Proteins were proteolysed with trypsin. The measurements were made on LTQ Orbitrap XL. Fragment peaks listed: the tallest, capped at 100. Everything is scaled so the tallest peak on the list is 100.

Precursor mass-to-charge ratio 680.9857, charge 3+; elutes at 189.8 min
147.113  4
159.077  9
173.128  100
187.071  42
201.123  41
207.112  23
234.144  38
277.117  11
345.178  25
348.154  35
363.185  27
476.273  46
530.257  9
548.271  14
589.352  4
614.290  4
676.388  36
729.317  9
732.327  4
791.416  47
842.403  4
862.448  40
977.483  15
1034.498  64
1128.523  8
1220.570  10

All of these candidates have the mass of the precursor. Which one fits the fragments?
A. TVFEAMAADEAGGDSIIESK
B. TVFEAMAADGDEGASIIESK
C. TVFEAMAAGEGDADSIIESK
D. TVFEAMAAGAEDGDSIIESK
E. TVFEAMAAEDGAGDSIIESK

Option: C; peptide: TVFEAMAAGEGDADSIIESK.

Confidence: 99%
Ions assigned:
y1: 147.113
internal GE-CO: 159.077
a2: 173.128
internal GE: 187.071
b2: 201.123
y2: 234.144
internal FE: 277.117
y3-H2O: 345.178
internal FEA: 348.154
y3: 363.185
y4: 476.273
b5-H2O: 530.257
b5: 548.271
y5: 589.352
y6: 676.388
b7-H2O: 732.327
y7: 791.416
y8: 862.448
y9: 977.483
y10: 1034.498
y12: 1220.570